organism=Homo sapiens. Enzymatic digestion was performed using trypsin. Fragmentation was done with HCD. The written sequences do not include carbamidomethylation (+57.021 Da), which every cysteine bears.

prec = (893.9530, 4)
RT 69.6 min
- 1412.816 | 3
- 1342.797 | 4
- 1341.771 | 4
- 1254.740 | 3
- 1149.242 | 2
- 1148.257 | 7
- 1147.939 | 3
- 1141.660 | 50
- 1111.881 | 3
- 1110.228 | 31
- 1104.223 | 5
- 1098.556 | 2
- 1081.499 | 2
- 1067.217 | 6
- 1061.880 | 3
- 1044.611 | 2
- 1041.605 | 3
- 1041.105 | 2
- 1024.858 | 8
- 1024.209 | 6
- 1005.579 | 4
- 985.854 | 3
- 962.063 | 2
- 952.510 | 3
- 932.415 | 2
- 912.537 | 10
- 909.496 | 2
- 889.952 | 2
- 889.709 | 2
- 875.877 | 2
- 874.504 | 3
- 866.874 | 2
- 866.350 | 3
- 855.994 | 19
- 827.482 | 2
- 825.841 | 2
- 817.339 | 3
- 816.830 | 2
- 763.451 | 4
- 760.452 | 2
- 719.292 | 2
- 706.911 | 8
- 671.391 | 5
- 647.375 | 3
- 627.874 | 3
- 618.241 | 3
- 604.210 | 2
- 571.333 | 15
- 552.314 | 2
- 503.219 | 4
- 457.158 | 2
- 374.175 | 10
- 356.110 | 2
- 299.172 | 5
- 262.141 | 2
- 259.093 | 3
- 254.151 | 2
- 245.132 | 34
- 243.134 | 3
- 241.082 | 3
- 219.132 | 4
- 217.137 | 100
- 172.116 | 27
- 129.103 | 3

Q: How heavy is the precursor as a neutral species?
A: Evaluating 4 × (m/z − 1.00728) gives 3571.783 Da.

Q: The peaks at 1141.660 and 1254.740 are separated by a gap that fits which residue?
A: The distance between the peaks is 113.080, which fits the residue mass of leucine or isoleucine (L/I), 113.084.

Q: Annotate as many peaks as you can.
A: [(262.141, "y2"), (647.375, "y6"), (760.452, "y7"), (874.504, "y8"), (1044.611, "y10"), (1141.660, "y11"), (571.333, "y11++"), (1254.740, "y12"), (627.874, "y12++"), (1341.771, "y13"), (671.391, "y13++"), (1412.816, "y14"), (706.911, "y14++"), (763.451, "y15++"), (827.482, "y16++"), (855.994, "y17++"), (912.537, "y18++"), (962.063, "y19++"), (1005.579, "y20++"), (1041.105, "y21++"), (985.854, "y28+++"), (1024.209, "y29+++"), (1067.217, "y30+++"), (1110.228, "y31+++"), (245.132, "b2"), (374.175, "b3"), (503.219, "b4"), (618.241, "b5"), (719.292, "b6"), (825.841, "b14++"), (129.103, "y1-H2O"), (816.830, "b14-H2O++"), (217.137, "a2"), (889.709, "p-NH3++++"), (241.082, "int(EE-H2O)"), (243.134, "int(IE)"), (259.093, "int(EE)"), (299.172, "int(LGQ)"), (552.314, "int(PGLNLG)"), (1041.605, "y21++ isotope")]

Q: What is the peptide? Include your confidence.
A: MIEEDTEEEEEKASVLGQLASLPGLNLGSLKDK, 0.99

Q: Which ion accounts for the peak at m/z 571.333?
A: What appears at m/z 571.333 is y11++, namely the last 11 residues (PGLNLGSLKDK), charge 2+.

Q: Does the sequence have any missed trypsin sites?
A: 2, C-terminal to K12 and K31.

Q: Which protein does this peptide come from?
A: Complexin-3 (CPLX3, Q8WVH0), residues 108 to 140.

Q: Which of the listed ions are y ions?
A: y2, y6, y7, y8, y10, y11, y12, y13, y14, y15, y16, y17, y18, y19, y20, y21, y28, y29, y30 and y31.